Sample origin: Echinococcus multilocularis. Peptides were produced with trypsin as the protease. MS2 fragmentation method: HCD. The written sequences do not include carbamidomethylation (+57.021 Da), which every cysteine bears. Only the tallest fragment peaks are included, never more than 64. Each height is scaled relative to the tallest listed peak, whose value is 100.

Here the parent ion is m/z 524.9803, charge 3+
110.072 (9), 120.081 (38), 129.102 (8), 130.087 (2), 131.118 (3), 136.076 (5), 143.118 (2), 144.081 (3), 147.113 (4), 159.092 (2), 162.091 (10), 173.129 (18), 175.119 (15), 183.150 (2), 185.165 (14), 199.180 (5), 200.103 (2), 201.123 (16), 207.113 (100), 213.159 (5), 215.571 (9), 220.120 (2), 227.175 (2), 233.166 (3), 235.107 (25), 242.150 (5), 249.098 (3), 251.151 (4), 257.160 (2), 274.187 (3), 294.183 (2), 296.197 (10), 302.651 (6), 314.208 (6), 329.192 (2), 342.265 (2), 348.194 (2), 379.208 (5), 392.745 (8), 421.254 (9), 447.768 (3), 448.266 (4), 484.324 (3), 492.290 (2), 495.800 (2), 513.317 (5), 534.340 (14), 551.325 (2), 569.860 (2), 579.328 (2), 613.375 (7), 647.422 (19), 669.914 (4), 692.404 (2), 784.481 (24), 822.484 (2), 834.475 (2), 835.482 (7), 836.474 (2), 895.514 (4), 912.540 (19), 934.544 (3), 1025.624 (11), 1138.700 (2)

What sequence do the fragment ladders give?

Taking the precursor at m/z 524.9803 with its charge of 3+, we get a neutral mass of 1571.919 Da.

y series, reading in from the C-terminus, initial value water plus a proton (19.018):
y1 175.119: +156.101 = R
y2 274.187: +99.068 = V
y3 421.254: +147.067 = F
y4 534.340: +113.086 = L/I
y5 647.422: +113.082 = L/I
y6 784.481: +137.059 = H
y7 912.540: +128.059 = Q
y8 1025.624: +113.084 = L/I
y9 1138.700: +113.076 = L/I
Mass difference, last y ion to MH+: 434.23 = an unresolved gap

The b ladder begins at 1.007 (a proton) and is read from the N-terminus:
b2 235.107: +234.100 = a gap that could be A + Y, or F + S, or H + P
b3 348.194: +113.087 = L/I

Across the two ladders, b 348.194 to the complement of y 1138.700: 87.04 = S

These steps get as far as [gap 234.100]LSLLQHLLFVR, leaving the gaps open. Each L may be isoleucine.

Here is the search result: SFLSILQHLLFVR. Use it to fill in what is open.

234.100: SF, 234.100 by calculation
The whole peptide comes to 1571.919 Da, against 1571.919 measured.

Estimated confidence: near certain
Peak annotations: imm(H) (110.07), imm(F) (120.08), internal LS-CO (173.13), y1 (175.12), internal IL-CO (199.18), internal LS (201.12), a2 (207.11), internal IL (227.18), b2 (235.11), internal LQ (242.15), internal HL (251.15), y2-NH3 (257.16), y2 (274.19), internal LSI-H2O (296.20), internal LSI (314.21), b3 (348.19), internal LQH (379.21), y6^2 (392.75), y3 (421.25), y7-NH3^2 (448.27), internal ILQH (492.29), y8^2 (513.32), y4 (534.34), y9^2 (569.86), y10^2 (613.38), y5 (647.42), y11^2 (669.91), y6 (784.48), y7-NH3 (895.51), y7 (912.54), y8 (1025.62), y9 (1138.70)